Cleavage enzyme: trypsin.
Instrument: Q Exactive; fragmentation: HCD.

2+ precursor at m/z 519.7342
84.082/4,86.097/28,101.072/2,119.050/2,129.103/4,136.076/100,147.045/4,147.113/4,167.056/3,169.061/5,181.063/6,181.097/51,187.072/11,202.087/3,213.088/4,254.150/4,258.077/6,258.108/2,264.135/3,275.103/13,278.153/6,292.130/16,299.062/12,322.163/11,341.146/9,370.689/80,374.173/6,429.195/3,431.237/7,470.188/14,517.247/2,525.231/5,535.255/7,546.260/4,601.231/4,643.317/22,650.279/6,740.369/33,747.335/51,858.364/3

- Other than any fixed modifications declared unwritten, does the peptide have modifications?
  No, none.

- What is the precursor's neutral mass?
  First m/z − 1.00728, then × 2: 1037.454 Da.

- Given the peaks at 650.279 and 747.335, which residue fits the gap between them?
  Here the gap is 97.056, a match for proline (P) with its residue mass of 97.053.

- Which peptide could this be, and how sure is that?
  - YQPDQEMK - 99%

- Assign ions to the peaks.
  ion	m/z
y1	147.113
y2	278.153
y4	535.255
y5	650.279
y6	747.335
y6(2+)	374.173
b2	292.130
y1-H2O	129.103
y4-H2O	517.247
y7-NH3	858.364
y7-H2O(2+)	429.195
b2-NH3	275.103
a2	264.135
internal QPD	341.146
internal PDQE	470.188
internal PDQEM	601.231
imm(K-NH3)	84.082
imm(Q)	101.072
imm(Y)	136.076